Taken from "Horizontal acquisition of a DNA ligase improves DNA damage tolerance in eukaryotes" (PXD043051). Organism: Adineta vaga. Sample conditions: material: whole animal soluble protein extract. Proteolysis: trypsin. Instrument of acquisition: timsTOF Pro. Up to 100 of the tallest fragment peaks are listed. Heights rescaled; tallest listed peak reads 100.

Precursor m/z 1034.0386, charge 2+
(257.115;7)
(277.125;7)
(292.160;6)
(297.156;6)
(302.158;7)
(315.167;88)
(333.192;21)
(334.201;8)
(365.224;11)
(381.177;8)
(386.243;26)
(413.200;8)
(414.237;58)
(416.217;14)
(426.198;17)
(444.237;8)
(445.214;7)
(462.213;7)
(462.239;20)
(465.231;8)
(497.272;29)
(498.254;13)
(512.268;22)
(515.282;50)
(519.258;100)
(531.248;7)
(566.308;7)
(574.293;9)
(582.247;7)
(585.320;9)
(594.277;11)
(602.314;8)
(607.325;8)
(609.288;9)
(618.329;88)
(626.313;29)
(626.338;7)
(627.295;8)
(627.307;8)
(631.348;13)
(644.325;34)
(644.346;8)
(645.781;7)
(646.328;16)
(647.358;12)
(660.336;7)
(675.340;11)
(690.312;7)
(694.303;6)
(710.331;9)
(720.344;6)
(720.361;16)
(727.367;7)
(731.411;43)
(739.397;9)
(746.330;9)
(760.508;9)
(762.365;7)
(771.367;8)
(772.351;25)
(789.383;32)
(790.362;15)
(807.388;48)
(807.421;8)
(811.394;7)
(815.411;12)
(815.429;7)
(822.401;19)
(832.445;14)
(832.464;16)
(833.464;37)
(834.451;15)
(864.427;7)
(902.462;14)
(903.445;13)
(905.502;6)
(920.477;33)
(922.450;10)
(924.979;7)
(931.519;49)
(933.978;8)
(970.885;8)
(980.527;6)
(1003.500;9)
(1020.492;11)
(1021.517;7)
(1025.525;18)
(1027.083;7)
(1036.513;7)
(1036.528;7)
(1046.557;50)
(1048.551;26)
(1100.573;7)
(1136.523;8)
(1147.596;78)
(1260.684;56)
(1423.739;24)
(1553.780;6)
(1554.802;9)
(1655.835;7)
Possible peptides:
- SLNVTEYLTDVTIVGEWK | 99%
Modified residues: none; Molecular formula: C94H147N21O31; Precursor error: +2.6 ppm; Cleavages seen: 15 of 17; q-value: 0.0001; Observed mass: 2066.063 Da
Ion assignments:
333.192,y2
462.239,y3
519.258,y4
618.329,y5
731.411,y6
832.464,y7
931.519,y8
1046.557,y9
1147.596,y10
574.293,y10++
1260.684,y11
1423.739,y12
933.978,y16++
315.167,b3
414.237,b4
515.282,b5
644.325,b6
807.388,b7
920.477,b8
1021.517,b9
445.214,y3-NH3
815.429,y7-NH3
924.979,y16-H2O++
297.156,b3-H2O
497.272,b5-H2O
498.254,b5-NH3
626.313,b6-H2O
627.295,b6-NH3
789.383,b7-H2O
790.362,b7-NH3
902.462,b8-H2O
903.445,b8-NH3
1003.500,b9-H2O
386.243,a4
1025.525,prec-NH3++